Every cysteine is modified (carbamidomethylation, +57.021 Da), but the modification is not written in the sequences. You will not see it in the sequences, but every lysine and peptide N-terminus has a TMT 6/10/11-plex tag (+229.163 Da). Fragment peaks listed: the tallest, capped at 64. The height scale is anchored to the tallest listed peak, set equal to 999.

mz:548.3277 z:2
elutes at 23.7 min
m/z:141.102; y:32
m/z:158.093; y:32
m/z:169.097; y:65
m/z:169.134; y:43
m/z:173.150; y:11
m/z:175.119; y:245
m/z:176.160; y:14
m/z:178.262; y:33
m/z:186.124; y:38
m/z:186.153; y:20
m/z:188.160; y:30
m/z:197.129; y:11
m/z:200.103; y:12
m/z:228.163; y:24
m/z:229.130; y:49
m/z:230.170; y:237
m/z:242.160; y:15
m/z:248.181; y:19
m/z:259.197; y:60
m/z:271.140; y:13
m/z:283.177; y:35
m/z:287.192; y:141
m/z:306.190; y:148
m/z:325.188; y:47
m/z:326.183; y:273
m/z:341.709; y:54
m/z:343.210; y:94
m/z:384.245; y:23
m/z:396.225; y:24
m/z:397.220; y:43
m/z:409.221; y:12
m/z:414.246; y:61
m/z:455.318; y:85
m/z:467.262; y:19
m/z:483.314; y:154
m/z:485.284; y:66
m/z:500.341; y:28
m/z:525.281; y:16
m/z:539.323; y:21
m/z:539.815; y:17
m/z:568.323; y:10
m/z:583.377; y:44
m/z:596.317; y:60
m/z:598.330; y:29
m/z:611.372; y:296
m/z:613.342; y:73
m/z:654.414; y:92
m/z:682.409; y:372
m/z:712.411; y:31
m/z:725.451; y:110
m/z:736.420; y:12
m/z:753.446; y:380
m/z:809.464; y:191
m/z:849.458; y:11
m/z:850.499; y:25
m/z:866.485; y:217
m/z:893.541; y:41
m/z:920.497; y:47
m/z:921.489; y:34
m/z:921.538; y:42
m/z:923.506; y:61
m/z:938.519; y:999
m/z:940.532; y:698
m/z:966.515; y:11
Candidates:
* GPVQAAPAR: 0.99
Elemental formula: C45[13C]4H83N14[15N]O13
Theoretical neutral mass: 1094.6399 Da
Bonds covered: 8 of 8
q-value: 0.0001
Measured neutral mass: 1094.641 Da
Residues whose order the peaks leave open: none
Peaks accounted for:
141.10	internal AP-CO
158.09	y1-NH3+
169.10	internal AP
169.13	internal PV-CO
175.12	y1+
197.13	internal PV
200.10	internal QA
229.13	y2-NH3+
230.17	intact tag
259.20	a1+
271.14	internal QAA
287.19	b1+
325.19	internal PVQ
326.18	y3-NH3+
343.21	y3+
384.25	b2+
396.23	internal PVQA
397.22	y4-NH3+
414.25	y4+
455.32	a3+
467.26	internal PVQAA
483.31	b3+
485.28	y5+
539.32	prec-H2O++
539.82	prec-NH3++
583.38	a4+
596.32	y6-NH3+
611.37	b4+
613.34	y6+
654.41	a5+
682.41	b5+
712.41	y7+
725.45	a6+
736.42	b6-NH3+
753.45	b6+
809.46	y8+
850.50	b7+
893.54	a8+
921.54	b8+

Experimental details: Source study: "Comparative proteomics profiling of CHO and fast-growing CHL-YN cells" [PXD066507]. The origin of the sample is Cricetulus griseus. Sample conditions: tmt channels: CHO-K1-IgG cells, CHL-YN-IgG cells, lung tissue (triplicates); fraction: 24. Protease: trypsin. The instrument in this experiment was Orbitrap Fusion Lumos; ions were fragmented by HCD.